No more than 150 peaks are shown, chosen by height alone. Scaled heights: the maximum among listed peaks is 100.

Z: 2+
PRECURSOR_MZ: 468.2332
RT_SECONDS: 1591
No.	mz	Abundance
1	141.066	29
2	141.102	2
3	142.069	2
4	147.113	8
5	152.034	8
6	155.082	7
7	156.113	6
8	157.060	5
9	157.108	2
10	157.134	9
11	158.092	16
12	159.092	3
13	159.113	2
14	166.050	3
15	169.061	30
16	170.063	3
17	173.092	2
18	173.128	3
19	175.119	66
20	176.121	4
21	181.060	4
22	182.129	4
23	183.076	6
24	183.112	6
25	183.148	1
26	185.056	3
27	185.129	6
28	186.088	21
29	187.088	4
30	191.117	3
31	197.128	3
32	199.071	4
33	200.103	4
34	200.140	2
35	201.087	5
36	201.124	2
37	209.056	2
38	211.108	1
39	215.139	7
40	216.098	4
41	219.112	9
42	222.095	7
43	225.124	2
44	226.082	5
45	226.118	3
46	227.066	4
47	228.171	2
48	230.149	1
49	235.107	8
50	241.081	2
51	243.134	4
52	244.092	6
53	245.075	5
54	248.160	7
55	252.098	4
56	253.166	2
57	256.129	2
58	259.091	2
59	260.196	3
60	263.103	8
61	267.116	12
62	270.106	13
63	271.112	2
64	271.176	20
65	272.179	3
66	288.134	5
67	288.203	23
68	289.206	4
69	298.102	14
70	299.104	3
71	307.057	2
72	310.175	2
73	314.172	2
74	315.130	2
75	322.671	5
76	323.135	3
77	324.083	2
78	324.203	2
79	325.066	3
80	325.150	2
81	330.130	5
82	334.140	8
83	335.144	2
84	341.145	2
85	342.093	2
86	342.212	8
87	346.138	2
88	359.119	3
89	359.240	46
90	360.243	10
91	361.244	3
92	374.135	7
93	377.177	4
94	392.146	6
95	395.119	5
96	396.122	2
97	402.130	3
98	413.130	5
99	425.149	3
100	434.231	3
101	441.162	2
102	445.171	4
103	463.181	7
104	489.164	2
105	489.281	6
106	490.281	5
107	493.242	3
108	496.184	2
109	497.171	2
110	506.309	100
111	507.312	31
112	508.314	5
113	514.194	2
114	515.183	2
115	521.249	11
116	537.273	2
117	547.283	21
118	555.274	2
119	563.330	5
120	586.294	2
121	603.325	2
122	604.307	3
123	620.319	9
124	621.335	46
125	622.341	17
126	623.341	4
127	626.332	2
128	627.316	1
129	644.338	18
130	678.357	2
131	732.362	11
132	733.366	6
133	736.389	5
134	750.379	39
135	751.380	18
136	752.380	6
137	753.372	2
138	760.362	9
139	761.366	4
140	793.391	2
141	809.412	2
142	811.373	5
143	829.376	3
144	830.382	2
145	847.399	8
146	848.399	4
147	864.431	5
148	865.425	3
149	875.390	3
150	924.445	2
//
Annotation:
506.309,y4
175.119,y1
359.240,y3
621.335,y5
750.379,y6
507.312,y4 isotope
169.061,b2-NH3
288.203,y2
186.088,b2
271.176,y2-NH3
751.380,y6 isotope
622.341,y5 isotope
158.092,a2
298.102,b3-NH3
732.362,y6-H2O
360.243,y3 isotope
157.134,internal-AI-CO
219.112,internal-FA
235.107,internal-DF-CO
334.140,internal-DFA
342.212,y3-NH3
847.399,y7-NH3
263.103,internal-DF
374.135,internal-EDF-H2O
463.181,internal-EDFA
733.366,y6-H2O isotope
244.092,internal-NE
392.146,internal-EDF
489.281,y4-NH3
752.380,y6 2nd isotope
185.129,internal-AI
245.075,internal-ED
508.314,y4 2nd isotope
226.082,internal-NE-H2O
413.130,b4-NH3
848.399,y7-NH3 isotope
289.206,y2 isotope
623.341,y5 2nd isotope
216.098,internal-NE-CO
227.066,internal-ED-H2O
176.121,y1 isotope
191.117,internal-FA-CO
604.307,y5-NH3
361.244,y3 2nd isotope
359.119,internal-NED
170.063,b2-NH3 isotope
272.179,y2-NH3 isotope
299.104,b3-NH3 isotope
603.325,y5-H2O
157.108,y1-H2O
315.130,b3
335.144,internal-DFA isotope
Suggested sequence: ANEDFAIR
Certainty: 0.99
Modifications: none
Calculated mass: 934.4508 Da
Mass error: +1.1 ppm
Explained intensity: 63%
Observed mass: 934.452 Da
Stretches of unproven order: A1-N2

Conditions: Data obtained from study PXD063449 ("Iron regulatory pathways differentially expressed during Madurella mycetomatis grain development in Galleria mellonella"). Derived from Madurella mycetomatis. Sample conditions: strain: MM55; material: mycelia; treatment: iron limitation; time: 7 days; medium: iron-deplete yeast nitrogen base with glucose and glutamine, pH 6.5; extract: SDS lysate, FASP tryptic digest. The proteins were cleaved with trypsin. Mass spectrometer Q Exactive, fragmentation HCD.